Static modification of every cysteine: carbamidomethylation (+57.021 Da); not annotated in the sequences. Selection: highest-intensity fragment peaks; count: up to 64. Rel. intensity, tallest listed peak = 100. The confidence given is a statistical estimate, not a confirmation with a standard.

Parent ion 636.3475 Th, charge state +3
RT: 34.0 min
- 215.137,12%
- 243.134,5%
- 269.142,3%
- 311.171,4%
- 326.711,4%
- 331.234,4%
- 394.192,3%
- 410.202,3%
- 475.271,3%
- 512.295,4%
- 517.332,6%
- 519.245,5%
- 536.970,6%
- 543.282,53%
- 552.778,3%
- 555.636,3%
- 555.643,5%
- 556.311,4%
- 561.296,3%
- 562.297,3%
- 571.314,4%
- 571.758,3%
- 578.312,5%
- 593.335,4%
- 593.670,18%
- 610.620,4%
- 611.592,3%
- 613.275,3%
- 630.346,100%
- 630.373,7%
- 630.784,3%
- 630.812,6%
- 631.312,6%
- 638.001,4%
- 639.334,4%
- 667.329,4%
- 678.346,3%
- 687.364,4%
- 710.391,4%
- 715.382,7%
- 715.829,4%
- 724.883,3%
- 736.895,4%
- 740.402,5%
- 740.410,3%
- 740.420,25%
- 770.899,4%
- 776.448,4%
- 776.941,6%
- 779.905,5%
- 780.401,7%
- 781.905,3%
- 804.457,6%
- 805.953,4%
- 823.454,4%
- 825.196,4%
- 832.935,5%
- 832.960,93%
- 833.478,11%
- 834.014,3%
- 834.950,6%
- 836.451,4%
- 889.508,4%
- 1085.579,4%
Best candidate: EIGGAGIEREHQIVSIAK 90%
Monoisotopic mass: 1906.0272 Da | Precursor mass error: -3.4 ppm | Explained intensity: 53% | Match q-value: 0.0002 | Observed mass: 1906.021 Da | Order not fixed by the main ion series: G4-A5, G6-I13, V14-S15, I16-K18
Annotation:
  215.137 a2
  243.134 b2
  331.234 y3
  410.202 b5-H2O
  517.332 y5
  555.643 y16+++
  593.335 y17+++
  630.346 prec-H2O+++
  630.812 b12-NH3++
  631.312 b12-NH3++ M+1
  740.420 y13++
  779.905 b15-H2O++
  780.401 b15-NH3++
  804.457 y15++
  832.960 y16++
  836.451 b16-H2O++
  889.508 y17++

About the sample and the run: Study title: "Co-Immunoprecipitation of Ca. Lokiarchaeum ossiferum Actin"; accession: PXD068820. Species of origin: Candidatus Lokiarchaeum ossiferum. The peptides result from digestion with trypsin. Instrument = timsTOF HT.